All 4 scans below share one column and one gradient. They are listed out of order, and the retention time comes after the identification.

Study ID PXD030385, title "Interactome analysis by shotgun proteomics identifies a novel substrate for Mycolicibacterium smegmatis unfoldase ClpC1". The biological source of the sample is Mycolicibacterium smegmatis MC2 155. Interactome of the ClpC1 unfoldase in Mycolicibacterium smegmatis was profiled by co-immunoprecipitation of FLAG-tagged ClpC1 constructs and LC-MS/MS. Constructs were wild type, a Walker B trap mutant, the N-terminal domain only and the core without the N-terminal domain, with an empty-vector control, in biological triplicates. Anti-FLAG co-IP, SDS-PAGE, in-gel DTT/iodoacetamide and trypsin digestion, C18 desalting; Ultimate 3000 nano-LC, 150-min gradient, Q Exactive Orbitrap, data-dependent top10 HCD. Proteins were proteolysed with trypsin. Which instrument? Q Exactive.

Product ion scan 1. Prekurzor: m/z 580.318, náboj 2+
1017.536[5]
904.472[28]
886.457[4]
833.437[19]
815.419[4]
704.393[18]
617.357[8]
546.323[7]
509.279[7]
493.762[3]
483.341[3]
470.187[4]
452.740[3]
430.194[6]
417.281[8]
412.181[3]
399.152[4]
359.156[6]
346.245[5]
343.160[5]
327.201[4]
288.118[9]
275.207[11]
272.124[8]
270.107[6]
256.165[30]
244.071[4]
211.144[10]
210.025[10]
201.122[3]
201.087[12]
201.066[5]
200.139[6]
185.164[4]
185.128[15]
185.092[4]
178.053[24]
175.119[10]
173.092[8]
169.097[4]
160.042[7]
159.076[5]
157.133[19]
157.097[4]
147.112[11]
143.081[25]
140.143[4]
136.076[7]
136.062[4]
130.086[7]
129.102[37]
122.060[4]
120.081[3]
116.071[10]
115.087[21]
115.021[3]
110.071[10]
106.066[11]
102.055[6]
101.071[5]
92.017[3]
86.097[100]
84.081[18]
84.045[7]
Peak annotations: 147.112 is y1+, 275.207 is y2+, 346.245 is y3+, 417.281 is y4+, 546.323 is y5+, 617.357 is y6+, 704.393 is y7+, 833.437 is y8+, 904.472 is y9+, 452.740 is y9++, 509.279 is y10++, 143.081 is b2+, 256.165 is b3+, 327.201 is b4+, 129.102 is y1-H2O+, 130.086 is y1-NH3+, 815.419 is y8-H2O+, 886.457 is y9-H2O+, 115.087 is a2+, 157.133 is AL-CO internal, 159.076 is SA internal, 173.092 is AE-CO internal, 185.128 is AL internal, 200.139 is AK internal, 201.087 is AE internal, 270.107 is AES-H2O internal, 272.124 is AEA internal, 288.118 is AES internal, 343.160 is AEAA internal, 359.156 is AESA internal, 84.045 is imm. E-H2O, 84.081 is imm. K-NH3, 86.097 is imm. L/I, 102.055 is imm. E
Peptide matches:
#1 AALAESAEAAKK | secure
Recorded at 32.5 min

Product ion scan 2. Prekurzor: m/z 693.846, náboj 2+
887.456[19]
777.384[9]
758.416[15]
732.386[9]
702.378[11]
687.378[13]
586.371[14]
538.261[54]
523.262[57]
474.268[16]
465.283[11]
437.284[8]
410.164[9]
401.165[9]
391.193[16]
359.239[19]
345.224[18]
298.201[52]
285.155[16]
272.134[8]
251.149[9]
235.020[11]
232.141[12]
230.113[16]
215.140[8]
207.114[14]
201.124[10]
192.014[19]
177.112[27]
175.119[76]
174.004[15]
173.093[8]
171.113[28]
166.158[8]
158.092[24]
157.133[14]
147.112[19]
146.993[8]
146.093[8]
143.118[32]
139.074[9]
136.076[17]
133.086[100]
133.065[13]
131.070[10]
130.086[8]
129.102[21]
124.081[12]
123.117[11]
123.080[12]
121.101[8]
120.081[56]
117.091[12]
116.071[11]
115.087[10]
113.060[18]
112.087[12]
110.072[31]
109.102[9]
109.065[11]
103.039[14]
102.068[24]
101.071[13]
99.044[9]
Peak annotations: 175.119 is y1+, 232.141 is y2+, 687.378 is y7+, 758.416 is y8+, 887.456 is y9+, 171.113 is b2+, 401.165 is b4+, 158.092 is y1-NH3+, 143.118 is a2+, 112.087 is imm. R-NH3
Peptide matches:
#1 AVDDVEAGGLVEGR | secure
Recorded at 83.7 min

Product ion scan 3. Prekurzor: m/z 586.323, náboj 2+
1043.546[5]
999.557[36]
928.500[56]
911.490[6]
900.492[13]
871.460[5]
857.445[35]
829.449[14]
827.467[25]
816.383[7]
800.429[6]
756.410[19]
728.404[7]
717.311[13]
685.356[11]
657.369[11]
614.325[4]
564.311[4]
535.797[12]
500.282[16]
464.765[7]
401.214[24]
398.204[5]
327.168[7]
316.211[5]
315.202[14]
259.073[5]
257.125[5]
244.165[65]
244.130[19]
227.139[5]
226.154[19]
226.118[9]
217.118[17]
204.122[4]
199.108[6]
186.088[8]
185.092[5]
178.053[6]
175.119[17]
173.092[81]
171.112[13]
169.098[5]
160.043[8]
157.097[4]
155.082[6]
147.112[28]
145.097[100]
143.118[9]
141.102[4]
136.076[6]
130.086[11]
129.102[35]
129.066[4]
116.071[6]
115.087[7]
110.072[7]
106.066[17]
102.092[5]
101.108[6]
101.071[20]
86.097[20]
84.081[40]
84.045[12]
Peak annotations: 147.112 is y1+, 244.165 is y2+, 315.202 is y3+, 657.369 is y6+, 827.467 is y8+, 464.765 is y9++, 999.557 is y10+, 500.282 is y10++, 535.797 is y11++, 173.092 is b2+, 244.130 is b3+, 728.404 is b8+, 857.445 is b9+, 129.102 is y1-H2O+, 130.086 is y1-NH3+, 226.154 is y2-H2O+, 227.139 is y2-NH3+, 911.490 is y9-NH3+, 155.082 is b2-H2O+, 226.118 is b3-H2O+, 327.168 is b4-H2O+, 398.204 is b5-H2O+, 145.097 is a2+, 829.449 is a9+, 141.102 is AP-CO internal, 143.118 is AV-CO internal, 169.098 is AP internal, 171.112 is AV internal, 84.045 is imm. E-H2O, 84.081 is imm. K-NH3, 101.108 is imm. K
Peptide matches:
#1 TAATAVRGEAPK | secure
Recorded at 32.4 min

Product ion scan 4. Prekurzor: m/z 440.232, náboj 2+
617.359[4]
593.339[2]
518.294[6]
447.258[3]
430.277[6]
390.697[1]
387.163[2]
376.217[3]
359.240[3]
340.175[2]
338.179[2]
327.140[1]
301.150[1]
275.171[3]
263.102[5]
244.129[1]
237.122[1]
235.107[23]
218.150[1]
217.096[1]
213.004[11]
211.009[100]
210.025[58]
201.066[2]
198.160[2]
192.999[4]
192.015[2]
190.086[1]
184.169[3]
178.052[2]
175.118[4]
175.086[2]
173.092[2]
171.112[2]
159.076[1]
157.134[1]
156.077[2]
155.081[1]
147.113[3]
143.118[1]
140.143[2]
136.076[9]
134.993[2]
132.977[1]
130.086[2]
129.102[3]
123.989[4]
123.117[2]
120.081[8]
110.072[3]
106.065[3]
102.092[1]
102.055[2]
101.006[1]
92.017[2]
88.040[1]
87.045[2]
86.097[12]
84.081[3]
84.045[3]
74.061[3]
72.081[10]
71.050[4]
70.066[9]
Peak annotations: 147.113 is y1+, 218.150 is y2+, 275.171 is y3+, 376.217 is y4+, 447.258 is y5+, 518.294 is y6+, 617.359 is y7+, 263.102 is b2+, 129.102 is y1-H2O+, 130.086 is y1-NH3+, 88.040 is a1+, 235.107 is a2+, 72.081 is imm. V, 74.061 is imm. T, 84.081 is imm. K-NH3, 120.081 is imm. F
Peptide matches:
#1 DFVAATGAK | secure
Recorded at 38.9 min